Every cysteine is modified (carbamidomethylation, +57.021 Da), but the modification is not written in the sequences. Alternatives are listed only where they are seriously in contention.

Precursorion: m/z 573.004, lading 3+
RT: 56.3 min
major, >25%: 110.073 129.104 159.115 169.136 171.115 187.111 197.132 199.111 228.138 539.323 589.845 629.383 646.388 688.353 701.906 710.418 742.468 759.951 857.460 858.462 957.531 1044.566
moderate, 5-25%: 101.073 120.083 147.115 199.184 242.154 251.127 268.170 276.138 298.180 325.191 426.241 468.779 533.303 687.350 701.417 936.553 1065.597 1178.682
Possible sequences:
1) TPVQIIEGHLNLLNR | 99%
Mods: none
Elemental formula: C76H129N23O22
Theoretical neutral mass: 1715.9683 Da
Matched intensity: 60%
Backbone bonds with an ion: 8 of 14
Precursor neutral mass: 1715.990 Da
Order taken from the database: T1-P2, G8-H9, N11-R15
What each peak is: y(5) = 629.383, y(6) = 742.468, y(8) = 936.553, y(8)^2 = 468.779, y(9) = 1065.597, y(9)^2 = 533.303, y(10) = 1178.682, y(10)^2 = 589.845, y(11)^2 = 646.388, y(12)^2 = 710.418, y(13)^2 = 759.951, b(2) = 199.111, b(3) = 298.180, b(4) = 426.241, b(5) = 539.323, y(12)-18^2 = 701.417, y(12)-17^2 = 701.906, b(9)-18 = 957.531, a(2) = 171.115, internal-PV-28 = 169.136, internal-PV = 197.132, internal-VQ = 228.138, internal-QI = 242.154, internal-PVQ = 325.191, Q immonium = 101.073, H immonium = 110.073

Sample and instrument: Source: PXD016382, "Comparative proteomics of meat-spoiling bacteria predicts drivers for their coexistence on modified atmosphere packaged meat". Conditions of this sample: material: bacterial cells; medium: meat simulation medium; time: exponential growth phase. Digestion was done with trypsin. The peptide ions were fragmented by HCD; the mass spectrometer was Q Exactive HF-X.